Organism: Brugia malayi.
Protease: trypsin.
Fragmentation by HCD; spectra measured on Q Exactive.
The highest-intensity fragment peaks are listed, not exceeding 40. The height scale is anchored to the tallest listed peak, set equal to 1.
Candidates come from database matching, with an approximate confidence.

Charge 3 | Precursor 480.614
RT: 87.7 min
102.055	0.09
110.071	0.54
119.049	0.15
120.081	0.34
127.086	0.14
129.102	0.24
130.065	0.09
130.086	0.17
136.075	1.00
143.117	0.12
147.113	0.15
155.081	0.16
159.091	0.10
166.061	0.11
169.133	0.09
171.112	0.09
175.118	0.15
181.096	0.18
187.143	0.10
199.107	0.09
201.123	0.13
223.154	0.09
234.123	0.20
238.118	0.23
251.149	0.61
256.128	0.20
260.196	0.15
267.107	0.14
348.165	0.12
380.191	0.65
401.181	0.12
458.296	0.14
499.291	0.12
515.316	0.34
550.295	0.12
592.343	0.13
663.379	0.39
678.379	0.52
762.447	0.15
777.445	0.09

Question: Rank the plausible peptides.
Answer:
#1 LHEVIAVYGPTIK (99%)

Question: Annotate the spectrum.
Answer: imm(Y) at 136.075 | b3 at 380.191 | b2 at 251.149 | imm(H) at 110.071 | y6 at 678.379 | b6 at 663.379 | y5 at 515.316 | y1-18 at 129.102 | int. GPT-18 at 238.118 | int. GPT at 256.128 | int. PT-18 at 181.096 | y1-17 at 130.086 | int. GP at 155.081 | y1 at 147.113 | y2 at 260.196 | b7 at 762.447 | int. HE at 267.107 | int. GP-28 at 127.086 | y4 at 458.296 | b5 at 592.343 | int. AV-28 at 143.117 | y7 at 777.445 | imm(E) at 102.055 | a2 at 223.154 | int. AV at 171.112 | int. PT at 199.107

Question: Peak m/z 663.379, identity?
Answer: For m/z 663.379, the assignment is b6: the first 6 residues (LHEVIA), charge 1+.